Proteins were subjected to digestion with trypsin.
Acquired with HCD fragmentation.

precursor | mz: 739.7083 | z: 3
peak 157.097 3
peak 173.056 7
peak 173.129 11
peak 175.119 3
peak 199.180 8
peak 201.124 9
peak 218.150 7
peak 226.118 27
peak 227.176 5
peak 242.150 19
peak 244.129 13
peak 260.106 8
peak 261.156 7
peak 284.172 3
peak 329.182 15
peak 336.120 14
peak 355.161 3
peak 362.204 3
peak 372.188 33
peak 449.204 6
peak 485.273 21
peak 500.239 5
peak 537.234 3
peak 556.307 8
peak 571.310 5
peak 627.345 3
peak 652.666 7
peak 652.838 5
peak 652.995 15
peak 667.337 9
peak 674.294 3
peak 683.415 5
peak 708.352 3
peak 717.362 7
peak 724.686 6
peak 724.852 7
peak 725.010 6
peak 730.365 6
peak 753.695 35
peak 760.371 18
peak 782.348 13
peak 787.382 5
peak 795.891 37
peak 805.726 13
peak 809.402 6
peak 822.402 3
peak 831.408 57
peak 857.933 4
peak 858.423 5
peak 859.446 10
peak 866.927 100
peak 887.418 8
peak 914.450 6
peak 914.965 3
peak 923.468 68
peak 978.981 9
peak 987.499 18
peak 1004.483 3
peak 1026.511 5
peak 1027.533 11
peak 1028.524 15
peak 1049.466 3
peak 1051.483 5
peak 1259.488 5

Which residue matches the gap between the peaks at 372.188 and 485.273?
Delta = 113.085; match: leucine or isoleucine (L/I) (residue mass 113.084).

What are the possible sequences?
(carb)-SLQLAAAADLSENKREDGSAK - 99%

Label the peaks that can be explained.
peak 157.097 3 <?>
peak 173.056 7 <internal-DG>
peak 173.129 11 <?>
peak 175.119 3 <?>
peak 199.180 8 <?>
peak 201.124 9 <y2-NH3>
peak 218.150 7 <y2>
peak 226.118 27 <b2-H2O>
peak 227.176 5 <?>
peak 242.150 19 <internal-LQ>
peak 244.129 13 <b2>
peak 260.106 8 <?>
peak 261.156 7 <?>
peak 284.172 3 <?>
peak 329.182 15 <?>
peak 336.120 14 <?>
peak 355.161 3 <b3-NH3>
peak 362.204 3 <y4>
peak 372.188 33 <b3>
peak 449.204 6 <?>
peak 485.273 21 <b4>
peak 500.239 5 <?>
peak 537.234 3 <?>
peak 556.307 8 <b5>
peak 571.310 5 <?>
peak 627.345 3 <b6>
peak 652.666 7 <?>
peak 652.838 5 <?>
peak 652.995 15 <?>
peak 667.337 9 <y12^2+>
peak 674.294 3 <?>
peak 683.415 5 <?>
peak 708.352 3 <?>
peak 717.362 7 <?>
peak 724.686 6 <?>
peak 724.852 7 <y13^2+>
peak 725.010 6 <?>
peak 730.365 6 <?>
peak 753.695 35 <?>
peak 760.371 18 <y14^2+>
peak 782.348 13 <?>
peak 787.382 5 <y15-NH3^2+>
peak 795.891 37 <y15^2+>
peak 805.726 13 <?>
peak 809.402 6 <?>
peak 822.402 3 <y16-H2O^2+>
peak 831.408 57 <y16^2+>
peak 857.933 4 <?>
peak 858.423 5 <?>
peak 859.446 10 <?>
peak 866.927 100 <y17^2+>
peak 887.418 8 <?>
peak 914.450 6 <?>
peak 914.965 3 <?>
peak 923.468 68 <y18^2+>
peak 978.981 9 <y19-NH3^2+>
peak 987.499 18 <y19^2+>
peak 1004.483 3 <?>
peak 1026.511 5 <?>
peak 1027.533 11 <?>
peak 1028.524 15 <?>
peak 1049.466 3 <?>
peak 1051.483 5 <?>
peak 1259.488 5 <?>